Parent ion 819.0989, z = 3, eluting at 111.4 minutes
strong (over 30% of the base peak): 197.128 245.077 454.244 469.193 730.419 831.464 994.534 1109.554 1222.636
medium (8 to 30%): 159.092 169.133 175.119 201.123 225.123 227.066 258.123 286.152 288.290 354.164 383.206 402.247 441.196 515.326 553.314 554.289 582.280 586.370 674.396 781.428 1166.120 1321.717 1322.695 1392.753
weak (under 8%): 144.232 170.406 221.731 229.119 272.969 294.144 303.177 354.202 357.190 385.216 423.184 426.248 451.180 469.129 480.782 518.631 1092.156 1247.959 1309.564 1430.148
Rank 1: (-17.03)-QLEDLVPVWAVLDYTGSALVQR (prob. 0.99)
Theoretical neutral mass: 2454.2795 Da | Error: -1.9 ppm | Matched intensity: 80% | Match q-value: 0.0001
Annotated peaks: y1 175.119, y2 303.177, y3 402.247, y4 515.326, y5 586.370, y7 730.419, y8 831.464, y9 994.534, y10 1109.554, y11 1222.636, y12 1321.717, y13 1392.753, b2 225.123, b3 354.164, b4 469.193, b5 582.280, y2-NH3 286.152, y3-NH3 385.216, b4-H2O 451.180, a2 197.128, a4 441.196, internal-DL-CO 201.123, internal-ED-H2O 227.066, internal-DL 229.119, internal-ED 245.077, internal-WA 258.123, internal-VWA 357.190, internal-PVW 383.206, internal-PVWA 454.244, internal-PVWAV 553.314, Imm-W 159.092

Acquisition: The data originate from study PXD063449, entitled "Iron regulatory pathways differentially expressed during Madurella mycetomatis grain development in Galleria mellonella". Sample origin: Madurella mycetomatis. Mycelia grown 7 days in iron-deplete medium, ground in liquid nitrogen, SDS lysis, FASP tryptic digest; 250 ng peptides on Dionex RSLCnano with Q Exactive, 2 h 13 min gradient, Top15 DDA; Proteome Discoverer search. Sample details: strain: MM55; material: mycelia; treatment: iron limitation; time: 7 days; medium: iron-deplete yeast nitrogen base with glucose and glutamine, pH 6.5; extract: SDS lysate, FASP tryptic digest. The protease used was trypsin. Spectra were acquired by HCD fragmentation; the instrument was Q Exactive.